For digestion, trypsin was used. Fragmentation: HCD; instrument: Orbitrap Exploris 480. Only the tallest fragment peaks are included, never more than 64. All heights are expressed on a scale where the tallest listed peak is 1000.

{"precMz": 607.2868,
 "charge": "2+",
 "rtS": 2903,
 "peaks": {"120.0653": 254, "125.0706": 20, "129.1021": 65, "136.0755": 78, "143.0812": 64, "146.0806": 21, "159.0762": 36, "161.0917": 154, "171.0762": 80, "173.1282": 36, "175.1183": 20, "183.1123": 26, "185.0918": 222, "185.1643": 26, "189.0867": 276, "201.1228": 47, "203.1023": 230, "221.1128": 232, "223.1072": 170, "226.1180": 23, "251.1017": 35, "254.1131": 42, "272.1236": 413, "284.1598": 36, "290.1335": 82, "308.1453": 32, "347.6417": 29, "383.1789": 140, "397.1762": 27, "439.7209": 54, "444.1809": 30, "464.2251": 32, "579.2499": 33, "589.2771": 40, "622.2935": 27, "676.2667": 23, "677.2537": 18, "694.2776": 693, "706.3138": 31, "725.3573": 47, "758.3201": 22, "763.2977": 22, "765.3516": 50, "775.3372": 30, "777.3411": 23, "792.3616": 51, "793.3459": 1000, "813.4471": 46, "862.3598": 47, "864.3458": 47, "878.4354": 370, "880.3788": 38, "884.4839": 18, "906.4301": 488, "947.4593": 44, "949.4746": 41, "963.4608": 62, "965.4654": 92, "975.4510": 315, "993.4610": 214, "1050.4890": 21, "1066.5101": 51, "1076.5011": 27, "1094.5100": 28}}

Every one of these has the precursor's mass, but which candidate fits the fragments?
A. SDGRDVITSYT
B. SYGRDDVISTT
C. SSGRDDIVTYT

The answer is B.

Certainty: high, 99%
Identified fragments:
m/z 120.0653: y1
m/z 136.0755: imm. Y
m/z 161.0917: int. ST-CO
m/z 171.0762: int. ST-H2O
m/z 173.1282: int. IS-CO
m/z 183.1123: int. IS-H2O
m/z 189.0867: int. ST
m/z 201.1228: int. IS
m/z 203.1023: y2-H2O
m/z 221.1128: y2
m/z 223.1072: a2
m/z 251.1017: b2
m/z 290.1335: y3-H2O
m/z 308.1453: y3
m/z 347.6417: b6^2+
m/z 397.1762: b7^2+
m/z 444.1809: int. GRDD
m/z 464.2251: b4
m/z 579.2499: b5
m/z 676.2667: b6-H2O
m/z 677.2537: b6-NH3
m/z 694.2776: b6
m/z 765.3516: a7
m/z 775.3372: b7-H2O
m/z 793.3459: b7
m/z 878.4354: a8
m/z 906.4301: b8
m/z 965.4654: a9
m/z 975.4510: b9-H2O
m/z 993.4610: b9
m/z 1066.5101: a10
m/z 1076.5011: b10-H2O
m/z 1094.5100: b10